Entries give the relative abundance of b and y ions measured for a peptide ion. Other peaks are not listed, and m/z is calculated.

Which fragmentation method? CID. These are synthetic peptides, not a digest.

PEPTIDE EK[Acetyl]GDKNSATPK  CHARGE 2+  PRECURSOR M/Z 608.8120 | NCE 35
(244.166,4) [y2]
(487.233,1) [b9^2+]
(535.759,7) [b10^2+]
(544.291,7) [y10^2+]
(600.299,100) [b5]
(745.420,2) [y7]
(917.469,4) [y9]
(973.458,3) [b9]
(1070.511,2) [b10]

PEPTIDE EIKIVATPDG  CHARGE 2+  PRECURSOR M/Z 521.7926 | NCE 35
(243.134,2) [b2]
(288.119,100) [y3]
(371.229,2) [b3]
(389.167,62) [y4]
(426.763,5) [b8^2+]
(457.271,5) [y9^2+]
(460.204,33) [y5]
(484.313,90) [b4]
(559.272,5) [y6]
(583.381,14) [b5]
(654.419,17) [b6]
(672.356,7) [y7]
(755.466,38) [b7]
(800.451,7) [y8]

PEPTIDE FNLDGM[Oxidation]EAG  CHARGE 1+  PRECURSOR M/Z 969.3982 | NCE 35
(423.154,3) [y4]
(480.176,9) [y5]
(490.230,5) [b4]
(547.251,2) [b5]
(595.203,14) [y6]
(694.286,21) [b6]
(708.287,35) [y7]
(822.330,2) [y8]
(823.329,48) [b7]
(894.366,100) [b8]

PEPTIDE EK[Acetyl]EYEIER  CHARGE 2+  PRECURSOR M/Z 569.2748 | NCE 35
(175.119,12) [y1]
(273.648,3) [y4^2+]
(300.155,9) [b2]
(304.162,68) [y2]
(355.179,1) [y5^2+]
(361.156,3) [b5^2+]
(417.246,70) [y3]
(417.698,9) [b6^2+]
(429.198,6) [b3]
(482.219,1) [b7^2+]
(504.753,7) [y7^2+]
(546.288,100) [y4]
(709.352,76) [y5]
(721.304,2) [b5]
(834.388,3) [b6]
(838.394,93) [y6]
(963.431,3) [b7]
(1008.500,2) [y7]

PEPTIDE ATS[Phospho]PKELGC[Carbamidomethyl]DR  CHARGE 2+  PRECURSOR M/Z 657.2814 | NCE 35
(340.090,2) [b3]
(439.213,2) [y7^2+]
(450.177,1) [y3]
(487.740,100) [y8^2+]
(507.198,8) [y4]
(565.238,3) [b5]
(571.239,10) [y9^2+]
(620.282,11) [y5]
(621.763,4) [y10^2+]
(694.281,2) [b6]
(749.325,16) [y6]
(807.365,1) [b7]
(974.472,29) [y8]
(1139.444,4) [b10]

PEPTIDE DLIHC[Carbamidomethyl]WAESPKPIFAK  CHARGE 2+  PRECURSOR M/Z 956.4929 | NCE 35
(365.218,11) [y3]
(479.261,16) [b4]
(575.355,32) [y5]
(639.292,21) [b5]
(703.450,5) [y6]
(717.845,16) [b12^2+]
(774.387,16) [b13^2+]
(785.895,100) [y13^2+]
(800.503,37) [y7]
(825.371,37) [b6]
(842.437,26) [y14^2+]
(847.922,16) [b14^2+]
(883.440,26) [b15^2+]
(887.535,42) [y8]
(896.408,32) [b7]
(898.979,47) [y15^2+]
(1016.578,21) [y9]
(1025.451,47) [b8]
(1087.615,42) [y10]
(1112.483,37) [b9]
(1273.694,37) [y11]
(1337.631,26) [b11]
(1433.725,42) [y12]
(1434.683,26) [b12]
(1547.767,11) [b13]
(1570.783,11) [y13]

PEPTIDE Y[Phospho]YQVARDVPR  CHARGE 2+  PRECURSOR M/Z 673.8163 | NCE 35
(272.172,25) [y2]
(357.206,6) [y6^2+]
(371.240,67) [y3]
(407.100,21) [b2]
(470.770,12) [y8^2+]
(486.267,9) [y4]
(535.159,5) [b3]
(552.301,5) [y9^2+]
(634.227,50) [b4]
(642.368,7) [y5]
(705.264,2) [b5]
(713.405,11) [y6]
(812.474,2) [y7]
(861.365,8) [b6]
(976.392,100) [b7]
(1075.461,44) [b8]
(1172.514,2) [b9]

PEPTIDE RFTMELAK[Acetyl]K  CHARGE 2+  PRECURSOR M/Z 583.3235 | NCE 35
(304.177,1) [b2]
(317.218,39) [y2]
(388.255,18) [y3]
(389.699,2) [b6^2+]
(405.224,2) [b3]
(501.340,31) [y4]
(510.271,3) [b8^2+]
(536.265,6) [b4]
(630.382,4) [y5]
(665.308,46) [b5]
(761.423,4) [y6]
(778.392,35) [b6]
(849.429,88) [b7]
(862.470,4) [y7]
(1009.539,9) [y8]
(1019.534,100) [b8]

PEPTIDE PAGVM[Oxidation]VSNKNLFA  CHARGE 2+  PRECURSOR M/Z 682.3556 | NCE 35
(226.119,6) [b3]
(237.123,14) [y2]
(325.187,15) [b4]
(350.207,2) [y3]
(450.734,8) [b9^2+]
(464.250,2) [y4]
(472.222,36) [b5]
(507.755,29) [b10^2+]
(520.266,2) [y9^2+]
(564.298,90) [b11^2+]
(569.800,2) [y10^2+]
(571.291,100) [b6]
(592.345,9) [y5]
(598.311,2) [y11^2+]
(633.829,3) [y12^2+]
(637.832,83) [b12^2+]
(658.323,20) [b7]
(706.388,7) [y6]
(772.366,24) [b8]
(793.420,23) [y7]
(892.489,15) [y8]
(900.461,23) [b9]
(1014.504,12) [b10]
(1039.524,20) [y9]
(1127.588,48) [b11]
(1138.593,2) [y10]
(1195.614,9) [y11]
(1266.651,2) [y12]

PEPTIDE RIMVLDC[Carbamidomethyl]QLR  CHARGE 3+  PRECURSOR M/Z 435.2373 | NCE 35
(175.119,20) [y1]
(201.120,2) [b3^2+]
(208.634,2) [y3^2+]
(250.654,4) [b4^2+]
(270.192,3) [b2]
(288.203,32) [y2]
(307.196,39) [b5^2+]
(346.163,62) [y5^2+]
(364.710,18) [b6^2+]
(401.233,21) [b3]
(402.705,28) [y6^2+]
(416.262,23) [y3]
(444.725,13) [b7^2+]
(452.239,3) [y7^2+]
(500.301,100) [b4]
(508.754,21) [b8^2+]
(517.760,4) [y8^2+]
(565.296,11) [b9^2+]
(576.292,31) [y4]
(613.385,36) [b5]
(691.319,53) [y5]
(728.412,10) [b6]
(804.403,5) [y6]

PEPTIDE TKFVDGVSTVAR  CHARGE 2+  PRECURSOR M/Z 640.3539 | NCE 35
(230.150,22) [b2]
(246.156,2) [y2]
(316.690,1) [y6^2+]
(345.224,6) [y3]
(374.205,1) [b7^2+]
(377.218,17) [b3]
(417.721,2) [b8^2+]
(446.272,14) [y4]
(468.245,8) [b9^2+]
(476.287,17) [b4]
(517.779,6) [b10^2+]
(533.304,25) [y5]
(553.298,2) [b11^2+]
(589.830,9) [y11^2+]
(591.314,68) [b5]
(632.373,76) [y6]
(689.394,100) [y7]
(747.404,15) [b7]
(804.421,40) [y8]
(834.436,10) [b8]
(903.489,46) [y9]
(935.483,3) [b9]
(1034.552,1) [b10]
(1050.558,98) [y10]
(1105.589,5) [b11]